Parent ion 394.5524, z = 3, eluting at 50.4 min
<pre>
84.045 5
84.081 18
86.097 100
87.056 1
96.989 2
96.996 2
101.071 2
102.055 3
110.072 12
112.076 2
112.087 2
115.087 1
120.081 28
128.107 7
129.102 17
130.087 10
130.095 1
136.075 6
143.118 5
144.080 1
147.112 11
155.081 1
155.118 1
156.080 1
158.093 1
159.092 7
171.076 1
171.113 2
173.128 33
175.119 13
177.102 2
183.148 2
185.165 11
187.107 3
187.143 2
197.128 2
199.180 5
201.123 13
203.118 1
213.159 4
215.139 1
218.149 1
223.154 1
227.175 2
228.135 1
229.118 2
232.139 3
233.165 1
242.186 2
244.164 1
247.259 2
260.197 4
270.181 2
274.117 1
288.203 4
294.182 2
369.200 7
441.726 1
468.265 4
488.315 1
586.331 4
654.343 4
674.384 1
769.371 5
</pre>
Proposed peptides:
- SLVLDWVHGR	0.99
Modifications: none; Elemental formula: C54H84N16O14; Error: +0.1 ppm; Matched intensity: 55%; Backbone bonds with an ion: 8 of 9; Species: Homo sapiens
Peak annotations: 175.119 is y1; 232.139 is y2; 369.200 is y3; 468.265 is y4; 654.343 is y5; 769.371 is y6; 441.726 is y7++; 201.123 is b2; 158.093 is y1-NH3; 173.128 is a2; 185.165 is int LV-CO; 213.159 is int LV; 229.118 is int LD; 86.097 is immonium L/I; 110.072 is immonium H; 112.087 is immonium R-NH3; 159.092 is immonium W

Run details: The biological source of the sample is Homo sapiens. Experimental condition: strain: HBLAK; material: cultured cells; genotype: empty vector control; health: benign urothelial; medium: CnT-Prime epithelial culture medium. The sample was digested using trypsin. Spectra were recorded on Q Exactive using HCD fragmentation.